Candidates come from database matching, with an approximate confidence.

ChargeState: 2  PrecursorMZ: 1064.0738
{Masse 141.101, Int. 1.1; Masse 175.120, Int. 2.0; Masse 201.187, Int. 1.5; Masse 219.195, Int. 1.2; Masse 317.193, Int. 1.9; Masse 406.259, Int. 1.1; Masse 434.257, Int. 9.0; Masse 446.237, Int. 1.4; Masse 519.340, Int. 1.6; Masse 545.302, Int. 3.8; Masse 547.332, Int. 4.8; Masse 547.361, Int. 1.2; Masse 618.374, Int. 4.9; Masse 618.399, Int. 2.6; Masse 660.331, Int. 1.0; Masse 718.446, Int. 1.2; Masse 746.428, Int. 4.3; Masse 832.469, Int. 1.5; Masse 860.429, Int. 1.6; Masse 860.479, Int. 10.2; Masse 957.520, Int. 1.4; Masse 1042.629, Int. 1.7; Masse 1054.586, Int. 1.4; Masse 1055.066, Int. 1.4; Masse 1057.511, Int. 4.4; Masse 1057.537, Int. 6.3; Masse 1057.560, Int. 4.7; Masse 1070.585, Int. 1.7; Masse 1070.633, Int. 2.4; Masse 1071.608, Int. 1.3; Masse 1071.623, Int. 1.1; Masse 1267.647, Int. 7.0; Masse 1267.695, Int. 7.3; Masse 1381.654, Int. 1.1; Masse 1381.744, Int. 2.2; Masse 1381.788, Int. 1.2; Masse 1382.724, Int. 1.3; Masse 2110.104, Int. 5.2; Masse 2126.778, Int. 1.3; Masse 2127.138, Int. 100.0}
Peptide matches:
  [iTRAQ8plex]-ELAQNPLPTQADVEAAR (very high)
Modified residues: an iTRAQ 8-plex tag on the N-terminus | Theoretical neutral mass: 2126.1275 Da | Precursor error: +2.6 ppm | Share of listed intensity explained: 78% | Backbone bonds with an ion: 12 of 16 | Residues whose order the peaks leave open: P8-A11
Fragment annotation: 175.12 -> y1, 317.19 -> y3, 446.24 -> y4, 545.30 -> y5, 660.33 -> y6, 1057.54 -> y10, 1267.65 -> y12, 434.26 -> b1, 547.33 -> b2, 618.37 -> b3, 746.43 -> b4, 860.48 -> b5, 957.52 -> b6, 1070.63 -> b7, 406.26 -> a1, 519.34 -> a2, 1055.07 -> prec-H2O²⁺, 2127.14 -> prec

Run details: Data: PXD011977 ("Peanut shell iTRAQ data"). Biological source: Arachis hypogaea. Digestion protease: trypsin. Instrument for these spectra: TripleTOF 5600.